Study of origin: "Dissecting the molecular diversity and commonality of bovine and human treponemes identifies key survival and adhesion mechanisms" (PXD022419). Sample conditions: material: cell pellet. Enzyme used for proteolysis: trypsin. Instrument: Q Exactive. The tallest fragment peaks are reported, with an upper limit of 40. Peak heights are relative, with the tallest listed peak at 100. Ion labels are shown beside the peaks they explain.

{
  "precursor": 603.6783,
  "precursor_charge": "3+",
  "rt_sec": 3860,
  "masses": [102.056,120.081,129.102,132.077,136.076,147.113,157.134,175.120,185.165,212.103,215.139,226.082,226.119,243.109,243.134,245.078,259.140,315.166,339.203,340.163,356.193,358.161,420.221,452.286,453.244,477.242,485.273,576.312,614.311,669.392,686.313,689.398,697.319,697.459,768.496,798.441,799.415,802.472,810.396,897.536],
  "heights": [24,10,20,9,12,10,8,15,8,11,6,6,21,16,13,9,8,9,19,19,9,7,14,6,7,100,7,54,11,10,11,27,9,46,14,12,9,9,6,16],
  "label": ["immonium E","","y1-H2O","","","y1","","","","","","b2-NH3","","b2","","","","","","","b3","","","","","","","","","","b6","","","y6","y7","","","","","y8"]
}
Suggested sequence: NQLNSEILEAPQLLVK
Chance of being right: 90%
Modifications: none | Formula: C80H137N21O26 | Cleavages seen: 7 of 15 | Protein match: C4-type zinc ribbon domain-containing protein (HMPREF9195_02183, A0AA87NQI1) | Position in protein: 21-36
Further peaks fit a co-eluting peptide: ALKDAGLEPNQIDEILLVGGSTR/4 at m/z 603.08, with y1 175.12, y4 420.22, y5 477.24, y6 576.31, b7 669.39, y7 689.40, b8 798.44